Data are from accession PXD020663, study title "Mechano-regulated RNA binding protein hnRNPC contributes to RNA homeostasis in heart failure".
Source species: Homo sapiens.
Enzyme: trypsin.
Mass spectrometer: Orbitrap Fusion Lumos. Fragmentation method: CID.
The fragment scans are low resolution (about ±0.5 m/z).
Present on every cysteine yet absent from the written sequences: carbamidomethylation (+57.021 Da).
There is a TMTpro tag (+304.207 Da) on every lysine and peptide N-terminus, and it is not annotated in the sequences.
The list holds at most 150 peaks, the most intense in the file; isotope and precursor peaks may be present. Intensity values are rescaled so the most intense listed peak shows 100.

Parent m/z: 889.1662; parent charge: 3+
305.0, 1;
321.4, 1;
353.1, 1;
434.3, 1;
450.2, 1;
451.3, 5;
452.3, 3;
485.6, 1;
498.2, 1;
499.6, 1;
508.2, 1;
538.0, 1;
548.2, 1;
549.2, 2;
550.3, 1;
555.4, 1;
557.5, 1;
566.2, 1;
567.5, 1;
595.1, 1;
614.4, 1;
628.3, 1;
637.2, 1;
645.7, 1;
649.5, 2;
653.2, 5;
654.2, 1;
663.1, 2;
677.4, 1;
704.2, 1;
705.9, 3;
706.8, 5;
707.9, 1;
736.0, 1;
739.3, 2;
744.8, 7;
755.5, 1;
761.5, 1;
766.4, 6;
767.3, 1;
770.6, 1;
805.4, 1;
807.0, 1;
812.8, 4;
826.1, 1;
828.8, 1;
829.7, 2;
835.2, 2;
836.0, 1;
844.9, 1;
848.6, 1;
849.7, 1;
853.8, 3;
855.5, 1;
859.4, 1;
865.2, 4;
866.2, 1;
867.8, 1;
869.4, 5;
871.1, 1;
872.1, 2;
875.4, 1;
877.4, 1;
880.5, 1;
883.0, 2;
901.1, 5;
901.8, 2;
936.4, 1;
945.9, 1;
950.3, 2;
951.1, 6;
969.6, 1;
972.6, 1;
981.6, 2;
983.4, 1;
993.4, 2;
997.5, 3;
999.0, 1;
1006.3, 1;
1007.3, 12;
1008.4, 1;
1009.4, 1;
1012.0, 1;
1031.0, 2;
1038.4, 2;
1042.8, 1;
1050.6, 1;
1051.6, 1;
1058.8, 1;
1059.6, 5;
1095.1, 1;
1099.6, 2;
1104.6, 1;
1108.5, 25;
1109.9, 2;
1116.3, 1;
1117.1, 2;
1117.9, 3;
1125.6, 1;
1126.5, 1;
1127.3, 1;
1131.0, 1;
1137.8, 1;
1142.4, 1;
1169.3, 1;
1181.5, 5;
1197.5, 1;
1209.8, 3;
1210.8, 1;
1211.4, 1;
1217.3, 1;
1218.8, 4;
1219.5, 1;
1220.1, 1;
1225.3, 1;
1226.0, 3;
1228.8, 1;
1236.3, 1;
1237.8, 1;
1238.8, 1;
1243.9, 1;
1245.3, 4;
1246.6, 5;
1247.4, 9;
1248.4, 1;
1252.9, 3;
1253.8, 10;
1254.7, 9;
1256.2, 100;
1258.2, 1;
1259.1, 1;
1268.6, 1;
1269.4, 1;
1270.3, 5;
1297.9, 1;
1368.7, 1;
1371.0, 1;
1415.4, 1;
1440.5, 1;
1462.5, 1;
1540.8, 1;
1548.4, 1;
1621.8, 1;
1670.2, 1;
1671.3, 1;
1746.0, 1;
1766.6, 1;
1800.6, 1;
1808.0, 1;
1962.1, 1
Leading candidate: EDRYEEEIKVLSDK
How sure: 99%
Mods: only the fixed ones
Formula: C99[13C]21H196N22[15N]6O38
Intensity explained: 21%
Cleavages seen: 8 of 13
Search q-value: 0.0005
Species: Homo sapiens
Observed mass: 2664.477 Da
Stretches of unproven order: R3-E5, I8-K9, S12-D13
Identified fragments:
ion	m/z
y1	451.3
y3	653.2
y3 M+1	654.2
y7(2+)	705.9
y13(3+)	744.8
y4	766.4
y4 M+1	767.3
y5	865.2
y5 M+1	866.2
b9(2+)	901.1
b10(2+)	950.3
b5	997.5
b11(2+)	1007.3
y12(2+)	1059.6
b6-H2O or b13(2+)	1108.5